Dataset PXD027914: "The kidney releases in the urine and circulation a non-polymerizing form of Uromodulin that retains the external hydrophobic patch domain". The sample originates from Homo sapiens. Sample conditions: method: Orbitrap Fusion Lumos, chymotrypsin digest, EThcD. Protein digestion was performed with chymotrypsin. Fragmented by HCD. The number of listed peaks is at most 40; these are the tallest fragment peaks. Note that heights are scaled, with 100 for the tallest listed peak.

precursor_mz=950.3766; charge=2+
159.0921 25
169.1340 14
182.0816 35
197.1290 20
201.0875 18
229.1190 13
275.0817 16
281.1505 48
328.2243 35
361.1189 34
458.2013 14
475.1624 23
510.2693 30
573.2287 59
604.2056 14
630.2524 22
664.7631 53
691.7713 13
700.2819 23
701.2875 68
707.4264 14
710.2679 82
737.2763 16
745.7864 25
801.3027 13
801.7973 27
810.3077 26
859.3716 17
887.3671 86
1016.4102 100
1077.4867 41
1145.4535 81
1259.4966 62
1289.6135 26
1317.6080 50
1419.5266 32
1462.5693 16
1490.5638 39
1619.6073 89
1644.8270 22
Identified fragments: 182.0816: y1, 281.1505: y2, 458.2013: b4, 573.2287: b5, 701.2875: b6, 887.3671: b7, 1016.4102: b8, 1145.4535: b9, 1259.4966: b10, 630.2524: b10 2+, 1419.5266: b11, 710.2679: b11 2+, 1490.5638: b12, 745.7864: b12 2+, 1619.6073: b13, 810.3077: b13 2+, 737.2763: b12-NH3 2+, 801.3027: b13-H2O 2+, 801.7973: b13-NH3 2+, 859.3716: a7, 1462.5693: a12, 201.0875: AE internal, 229.1190: EV internal, 275.0817: NC[Carbamidomethyl] internal, 361.1189: C[Carbamidomethyl]AE internal, 475.1624: ENC[Carbamidomethyl]A internal, 159.0921: imm(W)
Best match: DRDADQWEENC[Carbamidomethyl]AEVY
Confidence: 0.99
Elemental formula: C78H110N22O32S
Intensity explained: 75%
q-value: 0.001
Protein match: Fibrinogen alpha chain (FGA, P02671)
Species: Homo sapiens
Measured neutral mass: 1898.739 Da